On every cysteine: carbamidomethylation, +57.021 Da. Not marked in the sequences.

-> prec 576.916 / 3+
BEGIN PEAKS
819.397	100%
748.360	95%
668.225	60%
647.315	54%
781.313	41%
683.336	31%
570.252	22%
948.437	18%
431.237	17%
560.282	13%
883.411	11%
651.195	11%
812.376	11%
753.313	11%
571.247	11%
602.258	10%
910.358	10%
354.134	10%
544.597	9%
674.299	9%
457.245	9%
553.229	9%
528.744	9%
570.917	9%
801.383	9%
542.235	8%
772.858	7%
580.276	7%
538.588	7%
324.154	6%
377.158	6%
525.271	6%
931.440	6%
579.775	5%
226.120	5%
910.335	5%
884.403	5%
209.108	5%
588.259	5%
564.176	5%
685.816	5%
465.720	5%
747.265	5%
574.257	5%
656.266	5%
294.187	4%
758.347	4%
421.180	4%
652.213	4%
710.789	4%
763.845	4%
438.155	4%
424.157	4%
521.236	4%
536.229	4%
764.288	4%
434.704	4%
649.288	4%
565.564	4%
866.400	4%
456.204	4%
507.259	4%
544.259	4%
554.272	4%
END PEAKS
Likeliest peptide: NKT(+79.97)EDLEATSEHFK - very strong, 99%
PTMs: phosphorylation on T3; Theoretical neutral mass: 1727.7404 Da; Explained intensity: 73%; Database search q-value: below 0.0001; From protein: Vesicle-associated membrane protein 8 (VAMP8, Q9BV40); Organism: Homo sapiens; Measured neutral mass: 1727.726 Da; Stretches of unproven order: N1-T3, E4-D5, F13-K14
Peaks accounted for: 226.120 (b2-NH3); 294.187 (y2); 424.157 (b3); 431.237 (y3); 465.720 (y8-H2O²⁺); 544.259 (parent-H3PO4³⁺); 560.282 (y4); 570.252 (b5-H3PO4); 570.917 (parent-H2O³⁺); 571.247 (parent-NH3³⁺); 579.775 (y10-H2O²⁺); 580.276 (y10-NH3²⁺); 647.315 (y5); 651.195 (b5-NH3); 668.225 (b5); 683.336 (b6-H3PO4); 748.360 (y6); 753.313 (a6); 764.288 (b6-NH3); 781.313 (b6); 801.383 (y7-H2O); 812.376 (b7-H3PO4); 819.397 (y7); 883.411 (b8-H3PO4); 910.358 (b7); 948.437 (y8)

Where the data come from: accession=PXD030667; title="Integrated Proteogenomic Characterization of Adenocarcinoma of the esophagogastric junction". Origin (species): Homo sapiens. The enzyme used for digestion was trypsin. MS/MS acquired on autoflex.